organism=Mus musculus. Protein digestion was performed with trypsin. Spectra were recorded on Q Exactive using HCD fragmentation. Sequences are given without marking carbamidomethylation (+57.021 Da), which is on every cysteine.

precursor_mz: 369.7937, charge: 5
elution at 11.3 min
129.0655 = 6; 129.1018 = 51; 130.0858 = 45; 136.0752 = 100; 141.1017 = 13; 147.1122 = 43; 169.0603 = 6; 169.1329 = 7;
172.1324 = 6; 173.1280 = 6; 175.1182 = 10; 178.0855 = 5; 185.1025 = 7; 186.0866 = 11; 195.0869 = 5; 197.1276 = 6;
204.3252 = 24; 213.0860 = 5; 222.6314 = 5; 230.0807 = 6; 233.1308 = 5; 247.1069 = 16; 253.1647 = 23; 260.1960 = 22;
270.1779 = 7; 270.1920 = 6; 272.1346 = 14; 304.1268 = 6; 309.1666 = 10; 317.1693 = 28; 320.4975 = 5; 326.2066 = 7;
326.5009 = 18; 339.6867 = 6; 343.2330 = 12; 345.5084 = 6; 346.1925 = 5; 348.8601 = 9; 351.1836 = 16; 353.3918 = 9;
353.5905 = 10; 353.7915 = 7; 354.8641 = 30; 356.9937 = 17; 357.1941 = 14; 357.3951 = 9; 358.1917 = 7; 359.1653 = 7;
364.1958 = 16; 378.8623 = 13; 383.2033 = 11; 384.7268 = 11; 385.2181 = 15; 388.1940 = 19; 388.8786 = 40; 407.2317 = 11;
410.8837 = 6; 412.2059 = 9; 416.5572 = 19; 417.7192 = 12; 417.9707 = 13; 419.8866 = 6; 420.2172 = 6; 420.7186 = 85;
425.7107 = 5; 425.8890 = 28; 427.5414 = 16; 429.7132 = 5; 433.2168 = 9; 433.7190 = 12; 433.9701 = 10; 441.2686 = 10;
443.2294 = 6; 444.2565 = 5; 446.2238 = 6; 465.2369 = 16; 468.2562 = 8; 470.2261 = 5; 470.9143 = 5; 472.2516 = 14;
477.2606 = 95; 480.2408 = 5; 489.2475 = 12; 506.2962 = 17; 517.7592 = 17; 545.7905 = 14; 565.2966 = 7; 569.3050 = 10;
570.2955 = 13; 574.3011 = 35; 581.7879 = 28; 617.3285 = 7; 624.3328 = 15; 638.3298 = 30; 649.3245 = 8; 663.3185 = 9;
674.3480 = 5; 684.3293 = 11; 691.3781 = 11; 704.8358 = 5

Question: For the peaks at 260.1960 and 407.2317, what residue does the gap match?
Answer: Measured gap 147.0357 versus residue mass 147.0354: a match to methionine (M) with oxidation.

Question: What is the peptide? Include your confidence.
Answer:
1. IRDSLRPDHGQYM[Oxidation]IK	99%

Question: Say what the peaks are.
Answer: y1-H2O+ = 129.1018, y1-NH3+ = 130.0858, immonium Y = 136.0752, y1+ = 147.1122, b2-NH3+ = 253.1647, y2+ = 260.1960, b2+ = 270.1920, y3-CH4SO+ = 343.2330, precursor-CH4SO^5 = 356.9937, precursor-CH4SO^5 isotope = 357.1941, precursor-CH4SO^5 2nd isotope = 357.3951, int. RDS = 359.1653, b9+++ = 364.1958, b10+++ = 383.2033, b3+ = 385.2181, y3+ = 407.2317, b11+++ = 425.8890, a4+ = 444.2565, b8-H2O++ = 468.2562, b4+ = 472.2516, b8++ = 477.2606, b12+++ = 480.2408, y4-CH4SO+ = 506.2962, b9++ = 545.7905, b10-H2O++ = 565.2966, y4+ = 570.2955, b10++ = 574.3011, b11++ = 638.3298, y6-CH4SO+ = 691.3781

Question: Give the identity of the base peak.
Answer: For m/z 136.0752, the assignment is immonium Y: the immonium ion of tyrosine.

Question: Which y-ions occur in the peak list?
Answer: y1, y2, y3 and y4.

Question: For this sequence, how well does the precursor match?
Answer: With a calculated m/z of 369.7945, the error comes to -2.3 ppm.